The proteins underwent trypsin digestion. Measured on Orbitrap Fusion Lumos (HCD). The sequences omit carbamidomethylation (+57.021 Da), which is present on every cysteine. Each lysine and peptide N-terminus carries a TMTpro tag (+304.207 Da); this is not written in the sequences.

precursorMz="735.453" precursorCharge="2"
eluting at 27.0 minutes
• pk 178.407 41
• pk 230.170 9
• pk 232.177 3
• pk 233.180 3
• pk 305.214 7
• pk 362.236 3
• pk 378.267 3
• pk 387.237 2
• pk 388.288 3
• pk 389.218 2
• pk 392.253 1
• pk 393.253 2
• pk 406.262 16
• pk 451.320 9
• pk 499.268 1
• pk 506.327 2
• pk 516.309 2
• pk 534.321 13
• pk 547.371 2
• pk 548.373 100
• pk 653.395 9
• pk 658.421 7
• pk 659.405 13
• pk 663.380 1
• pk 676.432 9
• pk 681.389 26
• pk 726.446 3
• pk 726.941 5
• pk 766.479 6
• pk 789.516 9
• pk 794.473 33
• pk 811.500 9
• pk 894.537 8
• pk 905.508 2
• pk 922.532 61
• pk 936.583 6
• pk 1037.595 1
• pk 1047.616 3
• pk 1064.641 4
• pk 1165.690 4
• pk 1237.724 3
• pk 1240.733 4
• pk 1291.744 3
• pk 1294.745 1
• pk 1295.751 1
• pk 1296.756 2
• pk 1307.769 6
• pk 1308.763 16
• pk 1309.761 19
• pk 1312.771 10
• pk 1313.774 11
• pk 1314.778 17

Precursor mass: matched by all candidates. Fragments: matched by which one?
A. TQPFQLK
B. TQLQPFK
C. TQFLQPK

(C)
b and y ions with a match: 5 for A, 5 for B and 11 for C.

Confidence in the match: 99%
Assigned peaks: 451.320 = y1, 548.373 = y2, 676.432 = y3, 789.516 = y4, 936.583 = y5, 1064.641 = y6, 406.262 = b1, 534.321 = b2, 681.389 = b3, 794.473 = b4, 922.532 = b5, 658.421 = y3-H2O, 659.405 = y3-NH3, 1047.616 = y6-NH3, 516.309 = b2-H2O, 663.380 = b3-H2O, 905.508 = b5-NH3, 378.267 = a1, 506.327 = a2, 653.395 = a3, 766.479 = a4, 894.537 = a5, 726.446 = precursor-H2O²⁺, 726.941 = precursor-NH3²⁺, 389.218 = internal-QFL, 305.214 = tag ion